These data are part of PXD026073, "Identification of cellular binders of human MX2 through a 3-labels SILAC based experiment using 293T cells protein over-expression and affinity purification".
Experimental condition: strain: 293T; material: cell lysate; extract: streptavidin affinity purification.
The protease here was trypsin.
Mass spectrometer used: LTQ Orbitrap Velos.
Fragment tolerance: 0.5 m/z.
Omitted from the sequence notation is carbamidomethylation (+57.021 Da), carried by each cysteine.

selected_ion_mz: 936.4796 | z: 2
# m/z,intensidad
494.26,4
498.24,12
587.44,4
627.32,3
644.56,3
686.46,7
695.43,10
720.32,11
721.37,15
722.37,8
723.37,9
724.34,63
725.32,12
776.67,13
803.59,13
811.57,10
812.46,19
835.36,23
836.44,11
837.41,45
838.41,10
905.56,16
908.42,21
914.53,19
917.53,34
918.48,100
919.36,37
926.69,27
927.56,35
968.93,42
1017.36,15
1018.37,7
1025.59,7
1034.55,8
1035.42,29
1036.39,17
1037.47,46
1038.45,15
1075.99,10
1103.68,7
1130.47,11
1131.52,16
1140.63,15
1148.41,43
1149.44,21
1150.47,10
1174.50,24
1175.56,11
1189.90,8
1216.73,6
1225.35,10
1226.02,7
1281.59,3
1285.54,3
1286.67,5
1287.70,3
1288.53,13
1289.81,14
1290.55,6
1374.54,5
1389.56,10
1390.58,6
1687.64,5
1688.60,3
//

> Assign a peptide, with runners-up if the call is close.
TFAYTNHTVLPEALER(+10.01) [near certain]

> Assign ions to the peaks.
b8-18 or y8-18: 918.48
y6: 724.34
y9: 1037.47
y7: 837.41
b10: 1148.41
precursor-18^2: 927.56
b9: 1035.42
y10: 1174.50
b7: 835.36
b10 13C: 1149.44
y14^2: 812.46
b9 13C: 1036.39
b10-17: 1131.52
b9-18: 1017.36
y9 13C: 1038.45
y11: 1288.53
y14-18^2: 803.59
y6 13C: 725.32
y4: 498.24
y10 13C: 1175.56
b7 13C: 836.44
b10-18: 1130.47
y7 13C: 838.41
y12: 1389.56
y12^2: 695.43
b13^2: 723.37
y12-18^2: 686.46
y12 13C: 1390.58
b12: 1374.54
b15: 1687.64
y5: 627.32
b15 13C: 1688.60

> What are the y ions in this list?
y4, y5, y6, y7, y9, y10, y11, y12 and y14.